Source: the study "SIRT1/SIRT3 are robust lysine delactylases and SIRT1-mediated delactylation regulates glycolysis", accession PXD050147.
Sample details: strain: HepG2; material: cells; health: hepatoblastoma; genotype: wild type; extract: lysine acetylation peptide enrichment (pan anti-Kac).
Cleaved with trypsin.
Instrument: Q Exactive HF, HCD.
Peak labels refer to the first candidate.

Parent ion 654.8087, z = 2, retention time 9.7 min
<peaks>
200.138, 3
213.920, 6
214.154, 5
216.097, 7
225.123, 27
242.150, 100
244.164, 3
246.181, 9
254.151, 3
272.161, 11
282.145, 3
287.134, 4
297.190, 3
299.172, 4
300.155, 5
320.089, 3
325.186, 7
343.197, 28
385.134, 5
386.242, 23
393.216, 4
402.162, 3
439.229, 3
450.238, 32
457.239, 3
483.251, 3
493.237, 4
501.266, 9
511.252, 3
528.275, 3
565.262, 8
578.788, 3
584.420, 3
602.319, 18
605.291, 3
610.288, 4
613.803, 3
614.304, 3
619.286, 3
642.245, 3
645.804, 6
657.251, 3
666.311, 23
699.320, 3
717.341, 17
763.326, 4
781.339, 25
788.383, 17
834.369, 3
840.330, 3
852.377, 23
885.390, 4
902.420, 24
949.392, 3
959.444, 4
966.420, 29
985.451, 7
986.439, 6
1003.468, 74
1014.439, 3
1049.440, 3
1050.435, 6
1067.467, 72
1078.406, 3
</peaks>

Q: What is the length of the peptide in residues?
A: A total of 12 residues.

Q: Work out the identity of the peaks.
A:
y2	246.181
y3	393.216
y4	450.238
y5	565.262
y6	666.311
y7	781.339
y8	852.377
y9	966.420
y10	1067.467
y11^2	619.286
b2	242.150
b3	343.197
b4	457.239
b5	528.275
y4-64	386.242
y5-64	501.266
y7-64	717.341
y7-18	763.326
y8-18	834.369
y9-64	902.420
y9-17	949.392
y10-64	1003.468
y10-17	1050.435
y11-18^2	610.288
b2-17	225.123
b3-18	325.186
b4-18	439.229
b5-17	511.252
a2	214.154
prec-18^2	645.804
TN internal	216.097
K[Acetyl]T-28 internal	244.164
K[Acetyl]T-18 internal	254.151
K[Acetyl]T internal	272.161
TNA internal	287.134
DGM[Oxidation] internal	320.089
TNAD internal	402.162

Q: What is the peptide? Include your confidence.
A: AK[Acetyl]TNADTDGM[Oxidation]VK
Estimated probability: 99%

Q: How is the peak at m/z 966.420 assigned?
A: Identity of m/z 966.420: y9 - the last 9 residues (NADTDGMVK), charge 1+.